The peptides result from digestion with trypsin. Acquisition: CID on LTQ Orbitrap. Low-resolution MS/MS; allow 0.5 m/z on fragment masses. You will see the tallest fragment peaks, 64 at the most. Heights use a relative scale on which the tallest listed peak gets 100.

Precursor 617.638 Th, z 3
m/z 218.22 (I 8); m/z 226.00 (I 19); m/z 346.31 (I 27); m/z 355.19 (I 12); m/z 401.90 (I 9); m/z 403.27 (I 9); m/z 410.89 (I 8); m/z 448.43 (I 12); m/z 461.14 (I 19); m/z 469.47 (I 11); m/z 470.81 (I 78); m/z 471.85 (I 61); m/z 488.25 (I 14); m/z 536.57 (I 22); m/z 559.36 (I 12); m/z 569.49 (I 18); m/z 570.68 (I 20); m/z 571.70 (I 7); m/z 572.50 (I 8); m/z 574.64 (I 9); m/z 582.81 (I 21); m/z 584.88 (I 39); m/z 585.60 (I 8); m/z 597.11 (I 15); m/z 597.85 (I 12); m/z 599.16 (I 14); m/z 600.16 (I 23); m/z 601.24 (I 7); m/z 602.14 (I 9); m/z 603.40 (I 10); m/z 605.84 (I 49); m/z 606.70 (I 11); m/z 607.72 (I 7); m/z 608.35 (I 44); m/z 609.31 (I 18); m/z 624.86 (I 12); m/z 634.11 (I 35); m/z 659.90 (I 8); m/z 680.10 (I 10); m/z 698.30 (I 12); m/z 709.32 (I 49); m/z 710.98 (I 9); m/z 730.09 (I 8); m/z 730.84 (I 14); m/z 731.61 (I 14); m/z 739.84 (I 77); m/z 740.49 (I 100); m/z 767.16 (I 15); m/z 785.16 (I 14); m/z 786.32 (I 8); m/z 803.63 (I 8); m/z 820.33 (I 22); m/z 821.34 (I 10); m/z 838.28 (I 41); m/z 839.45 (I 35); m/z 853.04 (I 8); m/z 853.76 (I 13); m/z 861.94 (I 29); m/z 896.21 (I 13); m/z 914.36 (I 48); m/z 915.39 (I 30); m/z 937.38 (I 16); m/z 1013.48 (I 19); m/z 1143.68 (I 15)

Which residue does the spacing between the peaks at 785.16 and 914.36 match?
A gap of 129.20 fits glutamate (E), residue mass 129.04.

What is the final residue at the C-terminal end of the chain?
It is lysine (K).

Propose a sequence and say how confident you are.
#1 [+42.0106]-SDKPDLSEVETFDKAK 0.99

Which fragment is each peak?
218.22  y2
346.31  y3
461.14  y4
608.35  y5
709.32  y6
838.28  y7
937.38  y8
469.47  y8^2+
634.11  y11^2+
739.84  y13^2+
803.63  y14^2+
536.57  y14^3+
698.30  b6
785.16  b7
914.36  b8
1013.48  b9
820.33  y7-H2O
355.19  b3-H2O or y6^2+
609.31  y5 isotope
786.32  b7 isotope
821.34  y7-H2O isotope
915.39  b8 isotope

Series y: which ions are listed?
y2, y3, y4, y5, y6, y7, y8, y11, y13 and y14.

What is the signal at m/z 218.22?
m/z 218.22 represents y2, namely the last 2 residues (AK), charge 1+.

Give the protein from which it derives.
Thymosin beta 15b like (Tmsb15l, Q8C0W0), residues 37 to 52 (other genes whose proteins hold it: 1).